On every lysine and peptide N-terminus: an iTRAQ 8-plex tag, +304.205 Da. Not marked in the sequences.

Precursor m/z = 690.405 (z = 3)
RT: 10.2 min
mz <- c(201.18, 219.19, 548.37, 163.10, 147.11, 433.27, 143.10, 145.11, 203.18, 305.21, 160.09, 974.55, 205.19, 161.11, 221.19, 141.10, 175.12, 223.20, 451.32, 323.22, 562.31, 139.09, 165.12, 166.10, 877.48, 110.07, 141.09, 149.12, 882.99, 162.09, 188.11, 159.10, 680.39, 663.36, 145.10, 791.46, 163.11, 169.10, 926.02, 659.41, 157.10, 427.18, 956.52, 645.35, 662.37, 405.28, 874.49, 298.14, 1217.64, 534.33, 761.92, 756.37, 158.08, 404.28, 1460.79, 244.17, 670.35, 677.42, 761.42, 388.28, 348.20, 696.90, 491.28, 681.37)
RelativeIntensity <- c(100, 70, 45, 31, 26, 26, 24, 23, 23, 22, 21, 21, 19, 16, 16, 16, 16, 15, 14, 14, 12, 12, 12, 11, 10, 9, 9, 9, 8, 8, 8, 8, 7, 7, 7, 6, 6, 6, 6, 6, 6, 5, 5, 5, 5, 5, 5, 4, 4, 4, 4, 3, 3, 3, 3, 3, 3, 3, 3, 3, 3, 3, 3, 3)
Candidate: QETKPAEEPK
How sure: confident, 99%
Elemental formula: C70[13C]21H153N22[15N]3O28 | Intensity explained: 24% | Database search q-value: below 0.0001 | Organism: Acanthochromis polyacanthus | Precursor neutral mass: 2068.193 Da | Residues whose order the peaks leave open: A6-E7
What each peak is: PAE internal at 298.14, cleaved tag at 305.21, a1 at 405.28, PAEE internal at 427.18, b1 at 433.27, y1 at 451.32, y2 at 548.37, b2 at 562.31, b3-H2O at 645.35, y3-H2O at 659.41, b3 at 663.36, y3 at 677.42, b7 2+ at 696.90, b8 2+ at 761.42, b8 2+ 13C at 761.92, y5 at 877.48, y6-H2O at 956.52, y6 at 974.55

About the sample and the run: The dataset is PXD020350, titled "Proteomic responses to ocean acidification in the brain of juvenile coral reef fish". The specimen is from Acanthochromis polyacanthus. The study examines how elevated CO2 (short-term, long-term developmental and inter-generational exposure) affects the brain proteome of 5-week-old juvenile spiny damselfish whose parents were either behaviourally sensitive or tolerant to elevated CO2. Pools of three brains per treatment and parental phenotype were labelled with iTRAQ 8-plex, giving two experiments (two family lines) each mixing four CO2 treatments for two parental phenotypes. Experimental condition: material: whole brain; time: juvenile, 5 weeks old; extract: protein, tryptic peptides, SCX fractionated; mixed channels: control and elevated CO2 (short-term, long-term, inter-generational) for sensitive and tolerant parental phenotypes. Protein cleavage by trypsin. The instrument in this experiment was Q Exactive HF.